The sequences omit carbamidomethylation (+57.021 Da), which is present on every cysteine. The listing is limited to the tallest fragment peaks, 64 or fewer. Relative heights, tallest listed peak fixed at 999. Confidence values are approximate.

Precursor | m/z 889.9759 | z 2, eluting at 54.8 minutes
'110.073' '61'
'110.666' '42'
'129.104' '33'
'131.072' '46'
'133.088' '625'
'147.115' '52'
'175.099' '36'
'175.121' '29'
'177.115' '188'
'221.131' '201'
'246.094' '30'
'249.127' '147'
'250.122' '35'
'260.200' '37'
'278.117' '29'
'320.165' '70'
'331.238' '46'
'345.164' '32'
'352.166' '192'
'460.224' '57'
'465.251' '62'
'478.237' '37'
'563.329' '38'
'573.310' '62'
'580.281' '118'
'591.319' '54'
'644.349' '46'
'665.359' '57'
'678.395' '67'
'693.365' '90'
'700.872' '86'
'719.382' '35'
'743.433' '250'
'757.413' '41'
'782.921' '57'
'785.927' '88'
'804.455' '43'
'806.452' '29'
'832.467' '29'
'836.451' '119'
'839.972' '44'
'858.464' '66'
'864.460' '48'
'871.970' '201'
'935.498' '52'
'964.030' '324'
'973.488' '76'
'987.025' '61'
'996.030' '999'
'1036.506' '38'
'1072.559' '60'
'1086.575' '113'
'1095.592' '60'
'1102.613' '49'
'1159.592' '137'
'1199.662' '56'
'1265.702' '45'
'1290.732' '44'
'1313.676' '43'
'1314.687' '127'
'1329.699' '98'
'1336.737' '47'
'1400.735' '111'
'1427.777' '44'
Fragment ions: immonium H 110.073 | y1 175.121 | b3 352.166 | b4 465.251 | b5 580.281 | b6 693.365 | y6 743.433 | y13²⁺ 782.921 | b7 806.452 | y7 858.464 | y8 973.488 | b9 1036.506 | y9 1086.575 | y10 1199.662 | y11 1314.687 | y12 1427.777
Suggested sequence: VDHLDIIDDPNIMIR
Confidence in the match: confident, 99%
Modified residues: none | Chemical formula: C77H127N21O25S | Theoretical neutral mass: 1777.9033 Da | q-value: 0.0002 | Precursor neutral mass: 1777.937 Da | Stretches of unproven order: V1-D2, P10-I14

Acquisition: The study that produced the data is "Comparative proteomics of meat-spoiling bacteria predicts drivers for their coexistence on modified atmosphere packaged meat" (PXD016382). The sample: material: bacterial cells; medium: meat simulation medium; time: exponential growth phase. Peptides were generated by digestion with trypsin. The peptide ions were fragmented by HCD; the mass spectrometer was Q Exactive HF-X.